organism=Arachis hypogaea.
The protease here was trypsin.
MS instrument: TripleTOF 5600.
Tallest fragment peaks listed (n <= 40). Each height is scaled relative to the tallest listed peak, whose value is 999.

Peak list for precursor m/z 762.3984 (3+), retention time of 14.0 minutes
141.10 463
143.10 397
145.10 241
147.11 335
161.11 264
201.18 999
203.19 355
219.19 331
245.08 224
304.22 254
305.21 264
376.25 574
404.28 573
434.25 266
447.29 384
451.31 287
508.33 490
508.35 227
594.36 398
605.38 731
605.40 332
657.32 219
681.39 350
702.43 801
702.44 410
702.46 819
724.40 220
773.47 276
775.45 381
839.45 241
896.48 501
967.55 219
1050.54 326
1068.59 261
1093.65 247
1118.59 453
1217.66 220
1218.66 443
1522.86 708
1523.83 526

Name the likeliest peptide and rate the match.
[+304.2054]-AAFSSAGATNMAQAPPGK[+304.2054] (99%)

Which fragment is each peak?
508.33 [y2] | 605.38 [y3] | 702.44 [y4] | 773.47 [y5] | 1217.66 [y9] | 376.25 [b1] | 447.29 [b2] | 594.36 [b3] | 681.39 [b4] | 839.45 [b6] | 896.48 [b7] | 1050.54 [b9-H2O] | 305.21 [tag ion]

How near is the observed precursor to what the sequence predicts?
With a calculated m/z of 762.4105, the error comes to -15.8 ppm.